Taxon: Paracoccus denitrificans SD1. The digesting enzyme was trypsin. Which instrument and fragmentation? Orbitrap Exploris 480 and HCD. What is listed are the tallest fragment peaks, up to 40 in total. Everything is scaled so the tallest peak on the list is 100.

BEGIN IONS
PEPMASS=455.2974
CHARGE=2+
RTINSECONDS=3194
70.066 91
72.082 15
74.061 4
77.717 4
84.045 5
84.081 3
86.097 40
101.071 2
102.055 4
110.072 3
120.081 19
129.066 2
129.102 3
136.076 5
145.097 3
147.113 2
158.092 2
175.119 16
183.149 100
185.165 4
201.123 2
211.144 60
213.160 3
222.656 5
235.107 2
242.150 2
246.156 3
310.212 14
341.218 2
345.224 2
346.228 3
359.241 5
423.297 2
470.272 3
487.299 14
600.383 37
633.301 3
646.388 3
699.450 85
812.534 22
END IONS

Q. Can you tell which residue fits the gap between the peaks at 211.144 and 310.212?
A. The step is 99.068; valine (V) has residue mass 99.068 and matches it.

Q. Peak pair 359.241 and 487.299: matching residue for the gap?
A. The distance between the peaks is 128.058, which fits the residue mass of glutamine (Q), 128.059.

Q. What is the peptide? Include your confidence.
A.
1. PIVLQIAR | 99%

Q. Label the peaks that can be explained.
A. a2 = 183.149, imm(P) = 70.066, y6 = 699.450, b2 = 211.144, imm(L/I) = 86.097, y5 = 600.383, y7 = 812.534, y1 = 175.119, imm(V) = 72.082, b3 = 310.212, y4 = 487.299, imm(Q-NH3) = 84.045, y3 = 359.241, internal-IV-CO = 185.165, internal-IV = 213.160, y2 = 246.156, y4-NH3 = 470.272, internal-VLQ = 341.218, imm(Q) = 101.071, y1-NH3 = 158.092, b4 = 423.297, internal-LQ = 242.150

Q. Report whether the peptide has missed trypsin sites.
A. No missed cleavages.

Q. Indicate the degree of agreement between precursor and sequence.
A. Theory gives m/z 455.2976; the error is then -0.5 ppm.